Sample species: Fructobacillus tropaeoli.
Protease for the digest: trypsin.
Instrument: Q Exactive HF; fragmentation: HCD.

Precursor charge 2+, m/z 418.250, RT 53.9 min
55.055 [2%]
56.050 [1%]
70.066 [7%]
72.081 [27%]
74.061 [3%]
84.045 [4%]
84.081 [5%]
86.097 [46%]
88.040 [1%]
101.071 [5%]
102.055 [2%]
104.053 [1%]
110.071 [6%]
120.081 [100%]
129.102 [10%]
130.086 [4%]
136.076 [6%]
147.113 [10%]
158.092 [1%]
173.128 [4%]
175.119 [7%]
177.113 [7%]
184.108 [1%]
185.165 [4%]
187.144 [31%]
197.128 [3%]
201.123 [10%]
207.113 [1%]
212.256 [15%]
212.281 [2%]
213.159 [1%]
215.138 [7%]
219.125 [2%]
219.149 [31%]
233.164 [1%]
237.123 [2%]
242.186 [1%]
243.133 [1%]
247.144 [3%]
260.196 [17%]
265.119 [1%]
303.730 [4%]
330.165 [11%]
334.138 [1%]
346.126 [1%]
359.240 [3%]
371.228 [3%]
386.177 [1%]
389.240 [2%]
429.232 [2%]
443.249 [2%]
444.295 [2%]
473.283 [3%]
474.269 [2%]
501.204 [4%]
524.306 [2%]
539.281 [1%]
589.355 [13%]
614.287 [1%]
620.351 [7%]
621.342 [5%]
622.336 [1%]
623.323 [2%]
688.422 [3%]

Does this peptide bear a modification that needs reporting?
Modifications to report: none.

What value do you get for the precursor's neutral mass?
834.485 Da. Working: subtract the proton mass 1.00728 from the m/z, then multiply by 2.

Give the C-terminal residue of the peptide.
That is lysine (K).

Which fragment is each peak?
V immonium = 72.081, E-H2O immonium = 84.045, K-NH3 immonium = 84.081, L/I immonium = 86.097, E immonium = 102.055, F immonium = 120.081, y1-H2O+ = 129.102, y1-NH3+ = 130.086, y1+ = 147.113, internal SL-CO = 173.128, internal SL = 201.123, internal LE-CO = 215.138, a2+ = 219.149, y2-H2O+ = 242.186, internal LE = 243.133, b2+ = 247.144, y2+ = 260.196, internal SLE = 330.165, y3-H2O+ = 371.228, y3+ = 389.240, internal VSLE = 429.232, internal SLEL = 443.249, y5+ = 589.355, y6+ = 688.422

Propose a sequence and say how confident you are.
{"FVSLELK": "highly likely, 95%"}

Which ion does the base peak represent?
m/z 120.081 is assigned as F immonium, that is, the immonium ion of phenylalanine.

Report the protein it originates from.
OmpR family (FTRO_0060220, A0A3F3H287), residues 16 to 22.

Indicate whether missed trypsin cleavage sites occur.
No missed sites.